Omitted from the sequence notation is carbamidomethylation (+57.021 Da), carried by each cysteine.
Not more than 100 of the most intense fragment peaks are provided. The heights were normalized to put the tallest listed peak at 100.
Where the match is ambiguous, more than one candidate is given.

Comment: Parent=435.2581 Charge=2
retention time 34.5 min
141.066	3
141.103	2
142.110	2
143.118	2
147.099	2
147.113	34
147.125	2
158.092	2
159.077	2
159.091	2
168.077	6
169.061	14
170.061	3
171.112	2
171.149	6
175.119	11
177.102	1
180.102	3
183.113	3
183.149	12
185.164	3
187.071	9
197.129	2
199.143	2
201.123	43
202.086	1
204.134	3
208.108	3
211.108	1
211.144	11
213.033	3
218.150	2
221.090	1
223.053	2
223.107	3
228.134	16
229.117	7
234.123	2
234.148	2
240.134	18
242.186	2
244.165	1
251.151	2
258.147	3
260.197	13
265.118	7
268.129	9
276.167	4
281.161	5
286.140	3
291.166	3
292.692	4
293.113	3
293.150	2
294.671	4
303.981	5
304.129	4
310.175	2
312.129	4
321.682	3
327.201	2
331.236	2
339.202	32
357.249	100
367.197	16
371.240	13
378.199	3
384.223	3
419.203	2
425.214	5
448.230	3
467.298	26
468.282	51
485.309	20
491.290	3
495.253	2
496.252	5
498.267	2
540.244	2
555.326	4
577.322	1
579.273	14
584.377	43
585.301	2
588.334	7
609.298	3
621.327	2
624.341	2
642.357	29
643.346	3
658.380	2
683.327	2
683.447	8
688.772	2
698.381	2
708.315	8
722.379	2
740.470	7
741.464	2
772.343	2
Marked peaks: y1 147.113 | a2 159.077 | b2-H2O 169.061 | internal VV-CO 171.149 | internal PL-CO 183.149 | b2 187.071 | internal VV 199.143 | internal PL 211.144 | internal VQ 228.134 | y2-H2O 242.186 | a3 258.147 | y2 260.197 | b3-H2O 268.129 | b3 286.140 | y5^2+ 292.692 | internal VVQ 327.201 | internal QPL 339.202 | y3 357.249 | b4-H2O 367.197 | internal GVVQ 384.223 | y4-H2O 467.298 | y4-NH3 468.282 | y4 485.309 | b5-H2O 495.253 | y5 584.377 | y6 683.447 | y7 740.470
Proposed sequence: EGVVQPLK (99%)
Modifications: none
Formula: C39H68N10O12
Calculated mass: 868.5018 Da
Mass error: -0.2 ppm
Cleavages seen: 7 of 7
Protein: Fatty acid synthase (FASN, A0ABI0NT64)
Residues: 1835-1842
Organism: Bos taurus

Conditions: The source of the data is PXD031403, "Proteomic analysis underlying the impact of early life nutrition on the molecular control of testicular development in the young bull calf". The sample derives from Bos taurus. Sample details: material: testes parenchyma. Protein cleavage by trypsin. These are HCD spectra acquired on Q Exactive.